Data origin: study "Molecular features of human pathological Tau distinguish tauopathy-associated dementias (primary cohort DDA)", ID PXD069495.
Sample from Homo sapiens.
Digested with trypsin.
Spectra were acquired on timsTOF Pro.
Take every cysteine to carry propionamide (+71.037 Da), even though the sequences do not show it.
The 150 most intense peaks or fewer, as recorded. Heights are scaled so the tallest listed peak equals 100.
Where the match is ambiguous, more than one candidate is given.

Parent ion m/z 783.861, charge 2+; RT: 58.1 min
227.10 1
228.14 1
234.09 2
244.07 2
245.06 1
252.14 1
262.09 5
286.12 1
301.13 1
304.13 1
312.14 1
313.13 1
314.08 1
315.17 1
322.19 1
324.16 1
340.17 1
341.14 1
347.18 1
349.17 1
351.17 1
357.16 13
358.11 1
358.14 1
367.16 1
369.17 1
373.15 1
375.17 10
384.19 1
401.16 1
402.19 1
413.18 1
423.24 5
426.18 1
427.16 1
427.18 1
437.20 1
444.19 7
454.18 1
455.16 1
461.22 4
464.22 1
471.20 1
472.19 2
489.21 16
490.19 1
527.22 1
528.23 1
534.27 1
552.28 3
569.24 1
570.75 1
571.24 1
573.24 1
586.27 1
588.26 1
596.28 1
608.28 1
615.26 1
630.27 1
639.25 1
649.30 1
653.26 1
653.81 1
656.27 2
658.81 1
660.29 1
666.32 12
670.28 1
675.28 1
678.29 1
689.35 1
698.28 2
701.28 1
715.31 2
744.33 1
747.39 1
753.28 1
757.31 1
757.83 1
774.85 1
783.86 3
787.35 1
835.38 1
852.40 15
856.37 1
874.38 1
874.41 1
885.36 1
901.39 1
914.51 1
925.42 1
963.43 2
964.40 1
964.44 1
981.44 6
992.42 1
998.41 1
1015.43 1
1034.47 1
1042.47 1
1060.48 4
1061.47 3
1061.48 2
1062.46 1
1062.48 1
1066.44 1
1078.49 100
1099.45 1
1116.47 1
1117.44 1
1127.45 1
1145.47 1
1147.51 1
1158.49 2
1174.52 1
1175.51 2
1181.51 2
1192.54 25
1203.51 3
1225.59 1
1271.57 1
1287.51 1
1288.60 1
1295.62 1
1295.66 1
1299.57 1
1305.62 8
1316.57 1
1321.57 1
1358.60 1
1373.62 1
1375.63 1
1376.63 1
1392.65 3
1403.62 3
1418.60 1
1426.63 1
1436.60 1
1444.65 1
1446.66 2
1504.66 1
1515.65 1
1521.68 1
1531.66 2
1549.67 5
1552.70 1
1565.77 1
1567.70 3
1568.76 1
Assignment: CSLNPEWNETFR
Match confidence: firm
Competing matches: none in contention
PTMs: only the fixed ones
Chemical formula: C68H99N19O22S
Share of listed intensity explained: 79%
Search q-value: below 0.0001
Source protein: Protein kinase C beta type (PRKCB, P05771)
Location: 217-228
Peak assignments: 1078.49 y8, 1192.54 y9, 489.21 b4, 852.40 y6, 357.16 b3-H2O, 666.32 y5, 375.17 b3, 1305.62 y10, 981.44 y7, 262.09 b2, 423.24 y3, 461.22 a4, 1060.48 y8-H2O, 552.28 y4, 1392.65 y11, 783.86 precursor 2+, 1061.47 y8-NH3, 698.28 b6-NH3, 472.19 b4-NH3, 1175.51 y9-NH3, 234.09 a2, 244.07 b2-H2O, 715.31 b6, 963.43 y7-H2O, 1061.48 y8-H2O isotope, 656.27 int(PEWNE), 347.18 a3, 588.26 y9-NH3 2+, 569.24 b5-NH3, 835.38 y6-NH3, 901.39 b7, 774.85 precursor-H2O 2+, 964.44 y7-H2O isotope, 1015.43 b8, 322.19 y2, 1062.48 y8-H2O 2nd isotope, 534.27 y4-H2O, 228.14 int(LN), 413.18 int(PEW), 471.20 b4-H2O, 586.27 b5, 1288.60 y10-NH3, 315.17 int(SLN), 998.41 b8-NH3, 227.10 int(PE), 649.30 y5-NH3, 1375.63 y11-NH3, 1127.45 b9-NH3, 1174.52 y9-H2O, 527.22 int(NPEW)